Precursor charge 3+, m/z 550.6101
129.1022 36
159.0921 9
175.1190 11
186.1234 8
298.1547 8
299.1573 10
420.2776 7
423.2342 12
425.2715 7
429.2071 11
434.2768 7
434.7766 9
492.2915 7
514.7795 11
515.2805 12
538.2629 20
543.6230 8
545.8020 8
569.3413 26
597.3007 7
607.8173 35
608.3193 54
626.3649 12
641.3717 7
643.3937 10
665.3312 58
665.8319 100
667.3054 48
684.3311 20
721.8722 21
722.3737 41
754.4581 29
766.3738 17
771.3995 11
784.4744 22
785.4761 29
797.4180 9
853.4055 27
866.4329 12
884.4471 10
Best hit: KGDQPASLSVEDFTR - 99%
PTMs: none | Share of listed intensity explained: 26% | Cleavages seen: 10 of 14 | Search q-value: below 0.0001 | Residues the ladder does not order: K1-G2, D3-Q4, P5-A6, F13-T14
Marked peaks:
129.1022 36 ?
159.0921 9 ?
175.1190 11 y(1)
186.1234 8 b(2)
298.1547 8 ?
299.1573 10 ?
420.2776 7 ?
423.2342 12 y(3)
425.2715 7 ?
429.2071 11 b(4)
434.2768 7 ?
434.7766 9 ?
492.2915 7 ?
514.7795 11 ?
515.2805 12 ?
538.2629 20 y(4)
543.6230 8 ?
545.8020 8 ?
569.3413 26 ?
597.3007 7 b(6)
607.8173 35 ?
608.3193 54 ?
626.3649 12 ?
641.3717 7 ?
643.3937 10 ?
665.3312 58 ?
665.8319 100 ?
667.3054 48 y(5)
684.3311 20 b(7)
721.8722 21 ?
722.3737 41 ?
754.4581 29 ?
766.3738 17 y(6)
771.3995 11 ?
784.4744 22 ?
785.4761 29 ?
797.4180 9 b(8)
853.4055 27 y(7)
866.4329 12 b(9)-H2O
884.4471 10 b(9)
Probably mixed in: LLRADGKIDWTRPAEEIGR, charge 4, m/z 549.80; its peaks: 569.34 is b(5) | 626.36 is b(6) | 754.46 is b(7) | 771.40 is y(7)

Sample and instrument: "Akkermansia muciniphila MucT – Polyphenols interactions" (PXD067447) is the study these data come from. Organism of origin: Akkermansia muciniphila ATCC BAA-835. Recorded for this sample: strain: MucT (ATCC BAA-835); material: cells; medium: basal medium; treatment: vehicle control; time: 12 h. The enzyme used for digestion was trypsin. Spectra were recorded on Orbitrap Exploris 480 using HCD fragmentation.